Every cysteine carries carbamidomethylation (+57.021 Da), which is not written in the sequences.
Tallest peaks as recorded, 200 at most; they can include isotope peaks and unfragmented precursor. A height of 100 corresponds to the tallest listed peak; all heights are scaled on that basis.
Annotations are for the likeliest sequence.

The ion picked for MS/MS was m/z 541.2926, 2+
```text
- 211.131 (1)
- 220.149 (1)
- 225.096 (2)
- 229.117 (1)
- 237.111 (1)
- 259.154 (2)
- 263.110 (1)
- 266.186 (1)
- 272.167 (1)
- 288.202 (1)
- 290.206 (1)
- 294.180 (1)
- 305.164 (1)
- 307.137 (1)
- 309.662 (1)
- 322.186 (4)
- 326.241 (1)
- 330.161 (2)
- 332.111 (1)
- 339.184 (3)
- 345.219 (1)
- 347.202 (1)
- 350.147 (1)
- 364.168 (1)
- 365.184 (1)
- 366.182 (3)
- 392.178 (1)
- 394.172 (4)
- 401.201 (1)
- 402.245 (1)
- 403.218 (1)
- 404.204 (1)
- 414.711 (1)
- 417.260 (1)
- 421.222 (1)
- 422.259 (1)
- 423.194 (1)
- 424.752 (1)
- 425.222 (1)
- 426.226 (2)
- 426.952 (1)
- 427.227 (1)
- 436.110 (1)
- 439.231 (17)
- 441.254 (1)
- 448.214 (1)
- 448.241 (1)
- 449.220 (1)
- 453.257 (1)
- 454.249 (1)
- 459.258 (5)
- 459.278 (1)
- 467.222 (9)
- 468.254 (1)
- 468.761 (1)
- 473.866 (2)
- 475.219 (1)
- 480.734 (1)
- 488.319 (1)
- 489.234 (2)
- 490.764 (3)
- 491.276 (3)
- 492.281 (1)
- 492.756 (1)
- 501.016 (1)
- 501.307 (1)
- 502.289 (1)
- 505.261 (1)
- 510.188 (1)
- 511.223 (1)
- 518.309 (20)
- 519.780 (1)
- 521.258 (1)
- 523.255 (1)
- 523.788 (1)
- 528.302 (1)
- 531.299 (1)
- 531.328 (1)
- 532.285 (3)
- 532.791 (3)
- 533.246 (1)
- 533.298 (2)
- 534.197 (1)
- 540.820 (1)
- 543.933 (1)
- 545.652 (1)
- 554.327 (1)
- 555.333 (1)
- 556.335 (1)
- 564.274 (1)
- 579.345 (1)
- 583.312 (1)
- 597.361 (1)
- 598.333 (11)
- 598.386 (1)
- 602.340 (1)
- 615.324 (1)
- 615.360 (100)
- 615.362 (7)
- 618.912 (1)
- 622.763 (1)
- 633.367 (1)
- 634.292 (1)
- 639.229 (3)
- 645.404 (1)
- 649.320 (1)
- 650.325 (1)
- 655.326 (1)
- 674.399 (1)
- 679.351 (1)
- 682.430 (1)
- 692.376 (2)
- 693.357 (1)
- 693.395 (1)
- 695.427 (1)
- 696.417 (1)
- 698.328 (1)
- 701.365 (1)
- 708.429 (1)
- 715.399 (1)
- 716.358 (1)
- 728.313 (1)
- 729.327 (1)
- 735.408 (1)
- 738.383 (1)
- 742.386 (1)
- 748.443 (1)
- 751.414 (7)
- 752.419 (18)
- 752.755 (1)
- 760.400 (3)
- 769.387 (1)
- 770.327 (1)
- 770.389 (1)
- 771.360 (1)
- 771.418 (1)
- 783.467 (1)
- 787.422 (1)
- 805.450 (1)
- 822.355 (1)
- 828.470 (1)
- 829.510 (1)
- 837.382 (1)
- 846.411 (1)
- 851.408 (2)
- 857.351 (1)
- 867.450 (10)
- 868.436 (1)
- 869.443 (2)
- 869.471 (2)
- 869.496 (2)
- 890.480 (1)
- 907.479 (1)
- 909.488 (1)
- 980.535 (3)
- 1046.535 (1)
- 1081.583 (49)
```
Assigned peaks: 322.19 (y2 +FR), 518.31 (y4 +PV), 615.36 (y5 +P), 752.42 (y6 +H), 867.45 (y7 +D), 980.54 (y8 +L), 490.76 (y8²⁺), 330.16 (b3 +TLD), 467.22 (b4 +H), 564.27 (b5 +P), 760.40 (b7 +PV), 907.48 (b8 +F), 305.16 (y2-NH3), 598.33 (y5-NH3), 735.41 (y6-NH3), 425.22 (y7-H2O²⁺), 449.22 (b4-H2O), 742.39 (b7-H2O), 439.23 (a4), 532.29 (precursor-H2O²⁺), 1081.58 (precursor), 294.18 (int(PPV)), 350.15 (int(DHP)), 532.79 (precursor-H2O²⁺ M+1)
First choice: TLDHPPVFR
Match probability: 99%
Precursor mass error: -0.9 ppm | Bonds covered: 7 of 8 | Protein match: RNA-binding protein ProXp-ala (CCNA_00110, A0A0H3C2S2) | Protein positions: 20-28 | Organism: Caulobacter vibrioides | Order taken from the database: P6-V7

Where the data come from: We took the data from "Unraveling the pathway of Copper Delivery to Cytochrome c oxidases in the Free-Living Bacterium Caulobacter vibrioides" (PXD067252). organism=Caulobacter vibrioides NA1000. The sample: strain: NA1000; material: whole cells. The protease here was trypsin. The measurements were made on timsTOF Pro.